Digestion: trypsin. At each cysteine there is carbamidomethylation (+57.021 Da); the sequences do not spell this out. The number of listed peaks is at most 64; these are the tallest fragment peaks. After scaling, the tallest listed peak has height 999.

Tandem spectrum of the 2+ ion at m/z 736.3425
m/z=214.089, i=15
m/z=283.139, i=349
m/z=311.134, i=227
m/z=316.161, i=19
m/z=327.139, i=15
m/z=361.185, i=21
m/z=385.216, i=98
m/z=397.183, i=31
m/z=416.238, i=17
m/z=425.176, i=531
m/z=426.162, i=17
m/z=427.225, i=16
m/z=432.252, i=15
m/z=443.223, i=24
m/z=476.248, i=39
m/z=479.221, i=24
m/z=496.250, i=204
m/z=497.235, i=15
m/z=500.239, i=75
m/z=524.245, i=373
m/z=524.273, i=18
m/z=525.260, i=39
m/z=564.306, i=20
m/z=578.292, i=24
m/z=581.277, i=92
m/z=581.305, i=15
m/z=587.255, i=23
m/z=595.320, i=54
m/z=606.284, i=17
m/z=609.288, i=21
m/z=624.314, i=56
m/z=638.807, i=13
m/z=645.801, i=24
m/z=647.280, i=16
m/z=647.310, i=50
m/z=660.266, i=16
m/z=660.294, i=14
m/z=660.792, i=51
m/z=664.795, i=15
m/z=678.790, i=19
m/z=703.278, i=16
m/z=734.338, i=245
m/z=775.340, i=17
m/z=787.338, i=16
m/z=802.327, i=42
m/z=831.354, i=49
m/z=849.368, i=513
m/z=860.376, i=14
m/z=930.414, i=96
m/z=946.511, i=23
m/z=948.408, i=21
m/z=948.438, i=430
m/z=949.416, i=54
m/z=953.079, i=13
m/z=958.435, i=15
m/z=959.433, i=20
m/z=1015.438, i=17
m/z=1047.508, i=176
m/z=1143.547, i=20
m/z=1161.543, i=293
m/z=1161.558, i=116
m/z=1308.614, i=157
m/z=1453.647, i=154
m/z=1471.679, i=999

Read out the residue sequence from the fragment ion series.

Precursor at m/z 736.3425 and 2+, hence neutral mass 1470.670 Da.

From the C-terminus, the y series, with water plus one proton (19.018) as its origin:
y? 385.216: +366.198 = a stretch that the mass alone does not identify
y? 500.239: +115.023 = D
y? 647.310: +147.071 = F
y? 734.338: +87.028 = S
y? 849.368: +115.030 = D
y? 948.438: +99.070 = V
y? 1047.508: +99.070 = V
y? 1161.558: +114.050 = N
y? 1308.614: +147.056 = F
From: last y ion; to: whole peptide (MH+); difference: 163.06 = Y

b ladder as read from the N-terminus, with a proton (1.007) as the base:
b2 311.134: +310.127 = a gap that could be F + Y
b3 425.176: +114.042 = N
b4 524.245: +99.069 = V

Partial sequence: YFNVVDSFD[gap 366.198].

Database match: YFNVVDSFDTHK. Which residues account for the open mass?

The gap of 366.198 is THK, calculated 366.202.
Peptide mass: 1470.678 Da (calculated).

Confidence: 99%
Explained peaks:
| m/z | ion |
|---|---|
| 283.139 | a_2 |
| 311.134 | b_2 |
| 361.185 | internal FNV |
| 385.216 | y_3 |
| 397.183 | a_3 |
| 425.176 | b_3 |
| 496.250 | a_4 |
| 500.239 | y_4 |
| 524.245 | b_4 |
| 581.277 | y_10 2+ |
| 606.284 | b_5-NH3 |
| 645.801 | y_11-H2O 2+ |
| 647.310 | y_5 |
| 734.338 | y_6 |
| 831.354 | y_7-H2O |
| 849.368 | y_7 |
| 930.414 | y_8-H2O |
| 948.438 | y_8 |
| 1047.508 | y_9 |
| 1143.547 | y_10-H2O |
| 1161.558 | y_10 |
| 1308.614 | y_11 |
| 1471.679 | prec |